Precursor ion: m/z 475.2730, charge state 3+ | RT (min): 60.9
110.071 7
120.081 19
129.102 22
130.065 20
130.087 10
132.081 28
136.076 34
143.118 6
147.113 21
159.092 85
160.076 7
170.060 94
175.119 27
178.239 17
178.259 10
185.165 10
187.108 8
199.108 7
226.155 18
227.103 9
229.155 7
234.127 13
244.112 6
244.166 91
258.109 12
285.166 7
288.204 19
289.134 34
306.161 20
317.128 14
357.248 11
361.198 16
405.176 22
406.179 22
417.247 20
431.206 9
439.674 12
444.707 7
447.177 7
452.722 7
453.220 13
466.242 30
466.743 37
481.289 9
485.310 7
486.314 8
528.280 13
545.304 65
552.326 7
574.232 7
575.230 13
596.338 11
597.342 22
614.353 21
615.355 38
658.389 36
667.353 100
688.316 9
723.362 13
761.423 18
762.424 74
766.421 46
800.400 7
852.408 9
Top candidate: AGRPVADVLQELR, confident
Error: +2.0 ppm; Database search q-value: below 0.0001; Residues the ladder does not order: A1-R3, P4-V5
Ions assigned: 175.12 y1, 288.20 y2, 417.25 y3, 545.30 y4, 658.39 y5, 285.17 b3, 481.29 b5, 552.33 b6, 667.35 b7, 766.42 b8, 528.28 y4-NH3
Probably mixed in: WFEQLPK, charge 2, m/z 474.25; its peaks: 147.11 y1, 244.17 y2, 357.25 y3, 485.31 y4, 614.35 y5, 761.42 y6

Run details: Organism: Moorella thermoacetica ATCC 39073. Sample details: strain: ATCC 39073. Proteolysis: trypsin. MS2 spectra: HCD, acquired on Orbitrap Fusion Lumos.